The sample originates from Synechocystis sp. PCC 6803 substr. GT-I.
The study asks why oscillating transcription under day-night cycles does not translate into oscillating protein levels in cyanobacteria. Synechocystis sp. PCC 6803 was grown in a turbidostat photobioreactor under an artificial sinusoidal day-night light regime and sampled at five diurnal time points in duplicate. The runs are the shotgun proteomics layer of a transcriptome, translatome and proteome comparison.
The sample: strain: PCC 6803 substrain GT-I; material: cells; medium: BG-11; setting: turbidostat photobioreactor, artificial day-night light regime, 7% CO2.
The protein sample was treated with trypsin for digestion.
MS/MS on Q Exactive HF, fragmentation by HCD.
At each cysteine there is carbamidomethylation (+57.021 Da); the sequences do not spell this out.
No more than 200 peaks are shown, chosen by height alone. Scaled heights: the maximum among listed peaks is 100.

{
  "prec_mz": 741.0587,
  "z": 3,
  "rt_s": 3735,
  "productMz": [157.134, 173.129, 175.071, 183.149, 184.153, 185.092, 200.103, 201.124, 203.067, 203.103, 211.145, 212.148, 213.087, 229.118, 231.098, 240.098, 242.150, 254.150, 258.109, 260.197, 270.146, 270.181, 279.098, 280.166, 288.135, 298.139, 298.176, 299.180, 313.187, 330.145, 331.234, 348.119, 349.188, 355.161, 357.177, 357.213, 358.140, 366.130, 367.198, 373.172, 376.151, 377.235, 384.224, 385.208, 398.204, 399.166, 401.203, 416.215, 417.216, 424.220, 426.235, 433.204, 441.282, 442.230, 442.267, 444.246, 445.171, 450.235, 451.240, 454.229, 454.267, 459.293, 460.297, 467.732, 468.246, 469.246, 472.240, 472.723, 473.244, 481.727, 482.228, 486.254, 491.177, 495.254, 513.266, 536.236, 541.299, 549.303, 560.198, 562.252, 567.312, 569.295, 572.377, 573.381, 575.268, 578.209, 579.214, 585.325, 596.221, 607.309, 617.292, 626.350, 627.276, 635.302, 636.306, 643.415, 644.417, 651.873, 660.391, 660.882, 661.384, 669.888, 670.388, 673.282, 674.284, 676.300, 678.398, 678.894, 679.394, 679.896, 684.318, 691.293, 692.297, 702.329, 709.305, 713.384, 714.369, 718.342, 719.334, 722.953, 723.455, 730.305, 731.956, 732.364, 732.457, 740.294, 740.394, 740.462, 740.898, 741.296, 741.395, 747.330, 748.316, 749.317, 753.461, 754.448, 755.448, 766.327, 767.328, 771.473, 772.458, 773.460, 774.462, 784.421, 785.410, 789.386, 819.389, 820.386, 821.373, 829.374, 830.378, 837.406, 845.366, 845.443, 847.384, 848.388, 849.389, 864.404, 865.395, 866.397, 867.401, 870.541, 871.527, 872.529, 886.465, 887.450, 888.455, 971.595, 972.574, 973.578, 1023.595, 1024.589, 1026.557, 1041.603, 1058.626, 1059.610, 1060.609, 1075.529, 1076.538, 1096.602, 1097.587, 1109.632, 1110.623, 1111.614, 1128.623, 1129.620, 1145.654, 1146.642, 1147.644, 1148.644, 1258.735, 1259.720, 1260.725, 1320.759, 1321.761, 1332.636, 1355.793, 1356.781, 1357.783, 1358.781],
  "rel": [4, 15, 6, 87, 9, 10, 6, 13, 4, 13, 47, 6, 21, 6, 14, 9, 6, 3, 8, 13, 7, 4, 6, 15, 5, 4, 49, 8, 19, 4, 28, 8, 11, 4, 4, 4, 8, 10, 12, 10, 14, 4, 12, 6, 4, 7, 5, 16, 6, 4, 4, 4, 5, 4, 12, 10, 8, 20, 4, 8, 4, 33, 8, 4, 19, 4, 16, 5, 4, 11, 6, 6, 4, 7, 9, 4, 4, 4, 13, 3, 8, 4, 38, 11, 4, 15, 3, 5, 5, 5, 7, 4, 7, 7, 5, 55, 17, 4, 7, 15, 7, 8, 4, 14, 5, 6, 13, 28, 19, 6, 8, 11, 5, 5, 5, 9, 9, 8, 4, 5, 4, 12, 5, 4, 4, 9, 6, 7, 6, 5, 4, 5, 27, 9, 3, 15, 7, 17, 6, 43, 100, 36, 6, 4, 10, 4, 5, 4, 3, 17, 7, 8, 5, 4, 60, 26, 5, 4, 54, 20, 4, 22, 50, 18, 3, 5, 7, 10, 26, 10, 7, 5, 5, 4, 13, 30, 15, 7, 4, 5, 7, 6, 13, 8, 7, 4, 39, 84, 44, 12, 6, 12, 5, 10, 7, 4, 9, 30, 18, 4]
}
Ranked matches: {"ETYN[Deamidated]SLGVPISSTVQ[Deamidated]AIQAIK": "98%"}
Modified residues: deamidation on N4 and deamidation on Q15 | Formula: C98H161N23O35 | Calculated mass: 2220.1525 Da | Mass error: +0.8 ppm | Backbone bonds with an ion: 16 of 20 | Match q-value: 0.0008 | Order taken from the database: E1-T2, Y3-S5, I20-K21
Ion assignments: 173.129 (internal SL-CO); 175.071 (internal SS); 183.149 (internal PI-CO); 184.153 (internal PI-CO isotope); 200.103 (internal QA); 201.124 (internal SL); 203.067 (internal N[Deamidated]S); 203.103 (a(2)); 211.145 (internal PI); 212.148 (internal PI isotope); 213.087 (b(2)-H2O); 229.118 (internal VQ[Deamidated]); 231.098 (b(2)); 242.150 (internal IQ); 254.150 (internal GVP); 260.197 (y(2)); 270.181 (internal LGV); 279.098 (internal YN[Deamidated]); 280.166 (internal PIS-H2O); 298.176 (internal PIS); 299.180 (internal PIS isotope); 313.187 (internal AIQ); 331.234 (y(3)); 348.119 (internal YN[Deamidated]S-H2O); 357.213 (internal SLGV); 366.130 (internal YN[Deamidated]S); 373.172 (internal N[Deamidated]SLG); 376.151 (b(3)-H2O); 384.224 (internal AIQA); 385.208 (internal PISS); 401.203 (internal TVQ[Deamidated]A); 441.282 (y(4)-H2O); 442.230 (internal Q[Deamidated]AIQ); 442.267 (y(4)-NH3); 459.293 (y(4)); 460.297 (y(4) isotope); 486.254 (internal PISST); 491.177 (b(4)-H2O); 572.377 (y(5)); 573.381 (y(5) isotope); 578.209 (b(5)-H2O); 579.214 (b(5)-H2O isotope); 585.325 (internal PISSTV); 596.221 (b(5)); 643.415 (y(6)); 644.417 (y(6) isotope); 669.888 (y(13)-H2O++); 670.388 (y(13)-H2O++ isotope); 678.894 (y(13)++); 679.394 (y(13)++ isotope); 679.896 (y(13)++ 2nd isotope); 691.293 (b(6)-H2O); 692.297 (b(6)-H2O isotope); 709.305 (b(6)); 748.316 (b(7)-H2O); 749.317 (b(7)-H2O isotope); 766.327 (b(7)); 767.328 (b(7) isotope); 772.458 (y(7)); 773.460 (y(7) isotope); 774.462 (y(7) 2nd isotope); 837.406 (a(8)); 847.384 (b(8)-H2O); 848.388 (b(8)-H2O isotope); 849.389 (b(8)-H2O 2nd isotope); 865.395 (b(8)); 866.397 (b(8) isotope); 867.401 (b(8) 2nd isotope); 871.527 (y(8)); 872.529 (y(8) isotope); 972.574 (y(9)); 973.578 (y(9) isotope); 1041.603 (y(10)-H2O); 1059.610 (y(10)); 1060.609 (y(10) isotope); 1075.529 (b(10)); 1076.538 (b(10) isotope); 1128.623 (y(11)-H2O); 1129.620 (y(11)-H2O isotope); 1146.642 (y(11)); 1147.644 (y(11) isotope); 1148.644 (y(11) 2nd isotope); 1259.720 (y(12)); 1260.725 (y(12) isotope); 1332.636 (b(13)-H2O); 1356.781 (y(13)); 1357.783 (y(13) isotope); 1358.781 (y(13) 2nd isotope)